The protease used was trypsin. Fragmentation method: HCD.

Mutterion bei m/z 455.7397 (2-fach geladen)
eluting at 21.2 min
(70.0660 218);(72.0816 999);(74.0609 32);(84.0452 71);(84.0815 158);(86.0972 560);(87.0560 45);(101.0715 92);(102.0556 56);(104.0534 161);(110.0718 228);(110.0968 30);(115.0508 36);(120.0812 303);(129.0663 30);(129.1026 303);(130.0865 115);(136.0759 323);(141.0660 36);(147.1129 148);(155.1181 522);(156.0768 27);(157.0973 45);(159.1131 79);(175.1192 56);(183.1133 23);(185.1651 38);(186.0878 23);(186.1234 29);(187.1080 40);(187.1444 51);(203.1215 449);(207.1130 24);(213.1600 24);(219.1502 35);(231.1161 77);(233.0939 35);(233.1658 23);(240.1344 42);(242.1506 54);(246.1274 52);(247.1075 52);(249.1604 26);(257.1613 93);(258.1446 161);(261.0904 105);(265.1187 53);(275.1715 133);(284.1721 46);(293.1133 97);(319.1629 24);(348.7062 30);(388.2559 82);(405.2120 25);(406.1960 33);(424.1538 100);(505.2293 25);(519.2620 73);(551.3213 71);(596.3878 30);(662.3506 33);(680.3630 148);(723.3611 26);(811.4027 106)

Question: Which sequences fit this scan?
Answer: VMEYIQK
Estimated probability: 0.99

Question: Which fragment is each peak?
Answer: imm V = 72.0816, imm L/I = 86.0972, a2 = 203.1215, imm Y = 136.0759, y1-18 = 129.1026, y2-17 = 258.1446, imm M = 104.0534, imm K-17 = 84.0815, y5 = 680.3630, y1 = 147.1129, y2 = 275.1715, y1-17 = 130.0865, y6 = 811.4027, int(ME) = 261.0904, int(MEY) = 424.1538, int(EY) = 293.1133, y2-18 = 257.1613, imm Q = 101.0715, y3 = 388.2559, b2 = 231.1161, imm E-18 = 84.0452, y4 = 551.3213, imm E = 102.0556, int(IQ) = 242.1506, int(EY-28) = 265.1187, int(ME-28) = 233.0939, y5-18 = 662.3506, int(EYI) = 406.1960, int(YIQ) = 405.2120

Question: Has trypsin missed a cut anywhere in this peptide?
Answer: None present.

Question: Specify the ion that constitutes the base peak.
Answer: The peak at m/z 72.0816 is imm V: the immonium ion of valine.

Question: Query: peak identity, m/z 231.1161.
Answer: At m/z 231.1161: b2, corresponding to the first 2 residues (VM), charge 1+.